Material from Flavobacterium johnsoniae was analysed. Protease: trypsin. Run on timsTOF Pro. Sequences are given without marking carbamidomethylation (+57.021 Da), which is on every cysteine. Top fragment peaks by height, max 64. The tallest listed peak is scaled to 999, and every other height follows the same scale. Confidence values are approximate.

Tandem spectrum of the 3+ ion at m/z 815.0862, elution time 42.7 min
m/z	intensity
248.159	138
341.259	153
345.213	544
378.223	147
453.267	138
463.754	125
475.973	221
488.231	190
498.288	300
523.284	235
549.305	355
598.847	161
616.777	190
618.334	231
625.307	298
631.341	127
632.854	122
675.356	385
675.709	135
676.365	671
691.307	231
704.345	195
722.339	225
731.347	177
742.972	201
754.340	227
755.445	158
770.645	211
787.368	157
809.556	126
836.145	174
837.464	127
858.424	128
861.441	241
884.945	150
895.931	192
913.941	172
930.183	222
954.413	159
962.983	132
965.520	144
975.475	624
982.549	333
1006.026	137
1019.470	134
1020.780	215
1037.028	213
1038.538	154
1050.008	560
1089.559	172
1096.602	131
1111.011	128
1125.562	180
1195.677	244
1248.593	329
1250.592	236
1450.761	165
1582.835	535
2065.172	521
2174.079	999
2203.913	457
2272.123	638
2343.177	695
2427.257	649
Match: VAVVEKENLGGVCLNWGCIPTK
Confidence: 99%
Modifications: only the fixed ones
Chemical formula: C107H175N29O32S2
Calculated monoisotopic mass: 2442.2399 Da
Backbone bonds with an ion: 12 of 21
Order not fixed by the main ion series: V1-V3, V4-E5, K6-E7, N8-L9, C13-L14, C18-I19, T21-K22
Annotated peaks:
248.159	138	y2
341.259	153	?
345.213	544	y3
378.223	147	b7++
453.267	138	?
463.754	125	?
475.973	221	?
488.231	190	y8++
498.288	300	b5
523.284	235	?
549.305	355	?
598.847	161	?
616.777	190	?
618.334	231	y5
625.307	298	?
631.341	127	?
632.854	122	?
675.356	385	y6
675.709	135	?
676.365	671	?
691.307	231	?
704.345	195	?
722.339	225	y13-H2O++
731.347	177	y13++
742.972	201	?
754.340	227	?
755.445	158	?
770.645	211	?
787.368	157	?
809.556	126	?
836.145	174	?
837.464	127	?
858.424	128	?
861.441	241	y7
884.945	150	b16++
895.931	192	?
913.941	172	?
930.183	222	?
954.413	159	?
962.983	132	?
965.520	144	b9-NH3
975.475	624	y8
982.549	333	b9
1006.026	137	?
1019.470	134	?
1020.780	215	?
1037.028	213	?
1038.538	154	?
1050.008	560	b19++
1089.559	172	b20-H2O++
1096.602	131	b11
1111.011	128	?
1125.562	180	?
1195.677	244	b12
1248.593	329	y10
1250.592	236	?
1450.761	165	b14-H2O
1582.835	535	b15
2065.172	521	?
2174.079	999	y19
2203.913	457	?
2272.123	638	?
2343.177	695	?
2427.257	649	?